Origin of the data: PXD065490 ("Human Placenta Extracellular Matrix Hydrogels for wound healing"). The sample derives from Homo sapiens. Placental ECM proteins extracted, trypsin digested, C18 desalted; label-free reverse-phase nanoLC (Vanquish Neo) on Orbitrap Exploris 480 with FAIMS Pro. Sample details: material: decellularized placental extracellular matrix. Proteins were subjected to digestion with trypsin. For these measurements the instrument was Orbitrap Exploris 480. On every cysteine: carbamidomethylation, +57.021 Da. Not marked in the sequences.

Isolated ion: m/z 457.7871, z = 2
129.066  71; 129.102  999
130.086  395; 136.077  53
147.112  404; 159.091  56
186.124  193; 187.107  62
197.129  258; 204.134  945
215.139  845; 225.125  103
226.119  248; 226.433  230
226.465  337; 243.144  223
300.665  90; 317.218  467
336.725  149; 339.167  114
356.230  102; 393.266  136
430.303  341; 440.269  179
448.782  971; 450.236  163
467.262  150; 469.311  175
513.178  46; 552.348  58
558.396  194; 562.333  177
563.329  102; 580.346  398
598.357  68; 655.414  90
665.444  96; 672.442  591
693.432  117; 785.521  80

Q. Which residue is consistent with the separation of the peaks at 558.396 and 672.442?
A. Observed difference: 114.046. Matching residue: asparagine (N). Residue mass: 114.043.

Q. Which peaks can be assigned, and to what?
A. y1 +K 147.112, y2 +G 204.134, y3 +L 317.218, y4 +L 430.303, y5 +K 558.396, y6 +N 672.442, y6 2+ 336.725, y7 +L 785.521, y7 2+ 393.266, b4 2+ 243.144, b5 +L 598.357, b6 2+ +L 356.230, y1-H2O 129.102, y1-NH3 130.086, y2-H2O 186.124, y2-NH3 187.107, y6-NH3 655.414, b2-H2O 225.125, b3-H2O 339.167, b4-H2O 467.262, b5-H2O 580.346, b6-H2O 693.432, a2 215.139, prec-H2O 2+ 448.782, int LNKL 469.311

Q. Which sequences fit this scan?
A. ELNKLLGK - high